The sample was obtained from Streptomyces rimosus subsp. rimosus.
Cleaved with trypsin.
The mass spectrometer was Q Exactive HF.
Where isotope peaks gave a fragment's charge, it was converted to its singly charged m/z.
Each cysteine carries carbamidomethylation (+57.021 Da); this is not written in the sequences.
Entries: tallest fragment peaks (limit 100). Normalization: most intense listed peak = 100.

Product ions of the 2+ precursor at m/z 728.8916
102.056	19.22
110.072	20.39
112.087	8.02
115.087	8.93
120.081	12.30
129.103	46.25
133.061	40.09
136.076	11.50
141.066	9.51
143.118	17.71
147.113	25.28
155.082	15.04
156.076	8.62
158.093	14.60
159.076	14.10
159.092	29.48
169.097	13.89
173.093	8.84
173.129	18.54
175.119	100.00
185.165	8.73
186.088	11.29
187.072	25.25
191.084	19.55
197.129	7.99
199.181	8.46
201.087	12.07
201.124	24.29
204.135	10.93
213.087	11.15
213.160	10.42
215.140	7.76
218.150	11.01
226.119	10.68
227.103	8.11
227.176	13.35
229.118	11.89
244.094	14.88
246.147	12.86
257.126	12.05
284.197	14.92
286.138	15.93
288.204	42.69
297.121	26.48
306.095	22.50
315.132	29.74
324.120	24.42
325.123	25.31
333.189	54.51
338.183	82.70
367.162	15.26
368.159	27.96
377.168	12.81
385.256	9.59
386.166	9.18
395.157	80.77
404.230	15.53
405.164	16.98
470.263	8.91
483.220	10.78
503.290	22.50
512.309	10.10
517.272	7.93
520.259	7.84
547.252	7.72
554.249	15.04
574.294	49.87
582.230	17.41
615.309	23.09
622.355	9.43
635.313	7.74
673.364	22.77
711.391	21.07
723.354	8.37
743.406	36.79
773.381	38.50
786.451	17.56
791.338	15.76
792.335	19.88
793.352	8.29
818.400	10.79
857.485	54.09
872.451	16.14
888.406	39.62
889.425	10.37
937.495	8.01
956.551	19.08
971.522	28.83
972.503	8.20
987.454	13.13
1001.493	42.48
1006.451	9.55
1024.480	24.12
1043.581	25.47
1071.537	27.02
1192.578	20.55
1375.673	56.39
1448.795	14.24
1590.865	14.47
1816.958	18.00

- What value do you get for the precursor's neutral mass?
  Computed: 1455.769 Da. Method: (m/z − 1.00728) × 2.

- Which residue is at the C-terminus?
  Lysine [K].

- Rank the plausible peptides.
  VGEGASVALVGANGAGK [99%]

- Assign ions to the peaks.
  {"y1": 147.11, "y2": 204.14, "y6": 517.27, "y7": 574.29, "y8": 673.36, "y9": 786.45, "y10": 857.49, "y11": 956.55, "y12": 1043.58, "b3": 286.14, "y11-NH3++": 470.26, "b6-H2O": 483.22, "a2": 129.10, "immonium E": 102.06}

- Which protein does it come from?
  ABC transporter ATP-binding protein (SRIMR7_22475, A0ABY3Z517), residues 27 to 43.

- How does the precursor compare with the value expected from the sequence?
  Error in ppm: +0.3 (calculated m/z 728.8914).